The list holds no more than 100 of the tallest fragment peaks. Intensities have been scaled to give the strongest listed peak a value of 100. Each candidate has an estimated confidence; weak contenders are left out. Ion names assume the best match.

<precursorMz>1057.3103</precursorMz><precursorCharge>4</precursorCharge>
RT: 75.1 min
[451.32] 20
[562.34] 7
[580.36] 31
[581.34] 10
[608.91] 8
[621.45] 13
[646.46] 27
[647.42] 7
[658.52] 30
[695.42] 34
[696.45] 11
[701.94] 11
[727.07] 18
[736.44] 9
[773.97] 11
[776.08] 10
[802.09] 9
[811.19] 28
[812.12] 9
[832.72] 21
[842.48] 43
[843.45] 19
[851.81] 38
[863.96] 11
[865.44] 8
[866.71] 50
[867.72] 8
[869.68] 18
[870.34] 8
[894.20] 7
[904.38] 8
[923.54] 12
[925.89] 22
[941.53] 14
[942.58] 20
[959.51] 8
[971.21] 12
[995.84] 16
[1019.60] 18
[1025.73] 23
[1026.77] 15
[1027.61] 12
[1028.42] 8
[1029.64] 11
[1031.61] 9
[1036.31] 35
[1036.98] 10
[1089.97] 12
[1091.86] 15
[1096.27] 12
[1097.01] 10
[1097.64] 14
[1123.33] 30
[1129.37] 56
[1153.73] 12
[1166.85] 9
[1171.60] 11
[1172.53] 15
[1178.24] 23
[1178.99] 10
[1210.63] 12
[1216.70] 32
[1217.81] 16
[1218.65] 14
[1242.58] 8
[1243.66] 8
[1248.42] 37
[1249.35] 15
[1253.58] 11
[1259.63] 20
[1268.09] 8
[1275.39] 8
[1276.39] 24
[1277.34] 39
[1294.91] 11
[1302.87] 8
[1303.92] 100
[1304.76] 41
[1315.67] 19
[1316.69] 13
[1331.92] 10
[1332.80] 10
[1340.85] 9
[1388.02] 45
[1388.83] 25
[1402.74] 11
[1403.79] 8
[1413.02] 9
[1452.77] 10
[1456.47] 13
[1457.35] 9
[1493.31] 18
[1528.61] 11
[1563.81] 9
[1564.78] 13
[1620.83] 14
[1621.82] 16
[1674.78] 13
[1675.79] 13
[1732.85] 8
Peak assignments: 451.32 [y1], 580.36 [y2], 695.42 [y3], 842.48 [y4], 941.53 [y5], 1171.60 [y7], 1242.58 [y8], 1452.77 [y10], 727.07 [y10^2], 1620.83 [y12], 811.19 [y12^2], 1091.86 [y14^2], 1248.42 [y17^2], 851.81 [y18^3], 1340.85 [y19^2], 894.20 [y19^3], 1413.02 [y21^2], 1456.47 [y22^2], 646.46 [b3], 959.51 [b6], 1216.70 [b8], 1315.67 [b9], 658.52 [b9^2], 1402.74 [b10], 1674.78 [b13], 1303.92 [b19^2], 1388.02 [b21^2], 1528.61 [b24^2], 562.34 [y2-H2O], 923.54 [y5-H2O or y20^3], 581.34 [y2 iso1], 647.42 [b3 iso1], 696.45 [y3 iso1], 843.45 [y4 iso1], 1217.81 [b8 iso1], 1316.69 [b9 iso1], 1621.82 [y12 iso1], 1675.79 [b13 iso1]
Peptide call: [+304.2071]-VELPSEEQVSGSQGPSEEK[+304.2071]PAPLATEVFDEK[+304.2071] (99%)
Calculated mass: 4225.2100 Da
Mass error: +0.5 ppm
Explained intensity: 45%
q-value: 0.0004
Organism: Homo sapiens
Precursor neutral mass: 4225.212 Da

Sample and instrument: Species sampled: Homo sapiens. Sample details: material: retina (macular punch inferior to fovea); mixed in multiplex: post-mortem interval 12 h and 18 h, 7 donors; fraction: high pH fraction 22% acetonitrile. Proteolysis was carried out with trypsin. The instrument in this experiment was Orbitrap Eclipse; ions were fragmented by CID. Expect fragment mass errors of up to 0.5 m/z.